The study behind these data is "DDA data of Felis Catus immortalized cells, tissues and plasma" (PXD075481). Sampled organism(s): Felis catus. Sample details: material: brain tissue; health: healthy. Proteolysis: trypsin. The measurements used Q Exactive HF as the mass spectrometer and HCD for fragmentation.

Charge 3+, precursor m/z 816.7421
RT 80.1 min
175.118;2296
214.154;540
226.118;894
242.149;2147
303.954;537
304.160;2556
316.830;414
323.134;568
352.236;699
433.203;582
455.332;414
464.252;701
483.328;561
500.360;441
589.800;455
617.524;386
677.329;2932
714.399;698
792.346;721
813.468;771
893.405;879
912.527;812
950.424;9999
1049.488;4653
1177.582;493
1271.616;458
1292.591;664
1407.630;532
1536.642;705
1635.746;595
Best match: KLQIQCVVEDDKVGTDMLEER
How sure: very strong
Other possibilities: n/a
Calculated mass: 2447.2036 Da
Mass error: +0.4 ppm
Explained intensity: 87%
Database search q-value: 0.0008
Species: Felis catus
Precursor neutral mass: 2447.204 Da
Stretches of unproven order: K1-I4, Q5-C6, M17-L18
Fragment annotation: y1 (175.12), internal LQ-CO (214.15), internal LQ (242.15), y2 (304.16), b3-H2O (352.24), y3 (433.20), a4 (455.33), b4 (483.33), y5 (677.33), b6 (714.40), y6 (792.35), b7 (813.47), y7 (893.41), b8 (912.53), y8 (950.42), y9 (1049.49), y10 (1177.58), b11 (1271.62), y11 (1292.59), y12 (1407.63), y14 (1635.75)